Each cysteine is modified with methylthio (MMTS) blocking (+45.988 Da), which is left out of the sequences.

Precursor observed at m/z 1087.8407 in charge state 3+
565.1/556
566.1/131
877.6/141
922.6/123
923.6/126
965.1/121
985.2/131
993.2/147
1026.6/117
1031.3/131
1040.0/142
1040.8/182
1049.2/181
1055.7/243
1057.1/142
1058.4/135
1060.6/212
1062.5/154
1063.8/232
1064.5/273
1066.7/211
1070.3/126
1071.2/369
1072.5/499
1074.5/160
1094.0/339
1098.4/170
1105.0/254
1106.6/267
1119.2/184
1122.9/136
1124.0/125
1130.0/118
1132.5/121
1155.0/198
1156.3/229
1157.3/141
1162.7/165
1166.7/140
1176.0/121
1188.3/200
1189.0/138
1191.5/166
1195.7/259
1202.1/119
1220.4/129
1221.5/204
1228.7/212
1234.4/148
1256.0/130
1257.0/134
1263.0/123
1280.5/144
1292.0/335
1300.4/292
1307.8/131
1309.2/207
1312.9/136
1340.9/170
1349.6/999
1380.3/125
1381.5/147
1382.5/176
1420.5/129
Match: NYDGDVQSDILAQGFGSLGLM(ox)TSVLVCPDGK (toss-up)
Observed mass: 3260.500 Da
Interpreted peaks:
* 565.1 = y5 or b5
* 1064.5 = y10
* 1220.4 = b11
* 1349.6 = y26^2 or b26^2
* 1381.5 = y13

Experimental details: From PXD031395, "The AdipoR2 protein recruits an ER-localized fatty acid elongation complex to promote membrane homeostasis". Species in the dataset: Caenorhabditis elegans and Homo sapiens. Conditions of this sample: material: whole worms; extract: anti-HA immunoprecipitate; method: Orbitrap Fusion, CID ion trap. Proteins were cut into peptides with trypsin. The data were collected using CID fragmentation. Low-resolution MS/MS; allow 0.5 m/z on fragment masses.